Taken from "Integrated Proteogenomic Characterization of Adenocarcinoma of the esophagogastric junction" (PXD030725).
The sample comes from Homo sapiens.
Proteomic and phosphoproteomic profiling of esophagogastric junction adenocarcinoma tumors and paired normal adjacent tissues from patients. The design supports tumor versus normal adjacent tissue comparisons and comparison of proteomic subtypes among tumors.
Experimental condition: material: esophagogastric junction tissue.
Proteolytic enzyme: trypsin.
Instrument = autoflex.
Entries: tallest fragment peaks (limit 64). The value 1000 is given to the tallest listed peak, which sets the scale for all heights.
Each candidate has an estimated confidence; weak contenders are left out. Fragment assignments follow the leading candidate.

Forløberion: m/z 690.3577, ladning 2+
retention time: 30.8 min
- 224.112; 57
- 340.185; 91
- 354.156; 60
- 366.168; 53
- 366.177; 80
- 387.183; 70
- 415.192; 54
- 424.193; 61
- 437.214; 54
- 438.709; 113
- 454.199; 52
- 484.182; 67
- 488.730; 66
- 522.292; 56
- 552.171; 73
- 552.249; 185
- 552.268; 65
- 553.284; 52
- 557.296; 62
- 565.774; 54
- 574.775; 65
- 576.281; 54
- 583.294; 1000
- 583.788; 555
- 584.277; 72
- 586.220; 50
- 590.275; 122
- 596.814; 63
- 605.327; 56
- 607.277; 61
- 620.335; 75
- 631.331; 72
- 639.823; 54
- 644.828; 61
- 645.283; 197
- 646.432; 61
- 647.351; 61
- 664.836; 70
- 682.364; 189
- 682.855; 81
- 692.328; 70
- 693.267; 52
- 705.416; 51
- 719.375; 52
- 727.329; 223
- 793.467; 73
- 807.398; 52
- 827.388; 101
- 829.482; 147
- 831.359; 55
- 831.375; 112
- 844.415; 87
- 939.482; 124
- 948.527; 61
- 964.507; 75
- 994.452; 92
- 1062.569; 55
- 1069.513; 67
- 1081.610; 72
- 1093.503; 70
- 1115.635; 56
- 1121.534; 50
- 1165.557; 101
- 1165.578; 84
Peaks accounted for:
590.275,y_5
727.329,y_6
939.482,y_8
1165.578,y_10
583.294,y_10 2+
639.823,y_11 2+
948.527,b_9
574.775,y_10-NH3 2+
631.331,y_11-NH3 2+
340.185,int. IPE
647.351,int. PELVHA
First choice: TIPELVHASPC(cam)R
How sure: 0.99
Molecular formula: C59H98N18O18S
Theoretical neutral mass: 1378.7027 Da
Explained intensity: 30%
Cleavages seen: 6 of 11
Protein: Serine/threonine-protein kinase/endoribonuclease IRE2 (ERN2, Q76MJ5)
Protein's organism: Homo sapiens
Precursor neutral mass: 1378.701 Da
Termini: one end was not made by the enzyme
Order not fixed by the main ion series: P3-E4, L5-V6, A8-S9, P10-R12